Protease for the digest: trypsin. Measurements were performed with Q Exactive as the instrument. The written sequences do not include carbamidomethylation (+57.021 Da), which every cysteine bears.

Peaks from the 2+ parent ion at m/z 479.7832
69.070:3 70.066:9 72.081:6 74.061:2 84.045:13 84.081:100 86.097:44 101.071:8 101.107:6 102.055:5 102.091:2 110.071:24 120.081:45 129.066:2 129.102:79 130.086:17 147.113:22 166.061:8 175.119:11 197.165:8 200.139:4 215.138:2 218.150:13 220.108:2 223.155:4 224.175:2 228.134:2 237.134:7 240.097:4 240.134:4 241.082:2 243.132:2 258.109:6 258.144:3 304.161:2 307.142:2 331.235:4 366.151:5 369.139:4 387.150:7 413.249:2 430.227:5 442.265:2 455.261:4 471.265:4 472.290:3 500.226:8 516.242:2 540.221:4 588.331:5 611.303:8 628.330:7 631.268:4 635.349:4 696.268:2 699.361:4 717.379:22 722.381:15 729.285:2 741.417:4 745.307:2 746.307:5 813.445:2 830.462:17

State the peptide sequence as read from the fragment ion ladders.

Precursor: m/z 479.7832; charge: 2+; neutral mass: 957.552 Da.

y ions read from the C-terminal end; the starting point is water plus a proton (19.018):
y1 147.113: +128.095 = K
y2 218.150: +71.037 = A
y3 331.235: +113.085 = L/I
y5 588.331: +257.096 = tentatively C(+57.02) + P, or E + Q, order unknown
y6 717.379: +129.048 = E
y7 830.462: +113.083 = L/I
Subtracting the last y ion from MH+: 128.10 = K

b ions: N-terminus first, starting mass one proton (1.007):
b(n) 628.330: +627.323 = an unassigned stretch
b(n) 741.417: +113.087 = L/I
From the end of the b ladder to the whole peptide (MH+, less water): 199.13 = tentatively A + K, order unknown

Sequence with mass gaps: KLE<gap 257.096>LAK. I and L are not distinguished.

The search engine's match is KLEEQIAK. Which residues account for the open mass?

257.096: EQ, 257.101 by calculation
Total: 957.549 Da calculated, 957.552 Da from the precursor.

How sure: firm
Matched peaks: E-18 immonium = 84.045, K-17 immonium = 84.081, L/I immonium = 86.097, Q immonium = 101.071, a1 = 101.107, E immonium = 102.055, y1-18 = 129.102, y1-17 = 130.086, y1 = 147.113, y2-18 = 200.139, y2 = 218.150, b2-18 = 224.175, y3 = 331.235, int(EEQ-18) = 369.139, int(EEQ) = 387.150, y4-17 = 442.265, prec-17(2+) = 471.265, y5 = 588.331, b5-17 = 611.303, b5 = 628.330, y6-18 = 699.361, y6 = 717.379, b6 = 741.417, y7-17 = 813.445, y7 = 830.462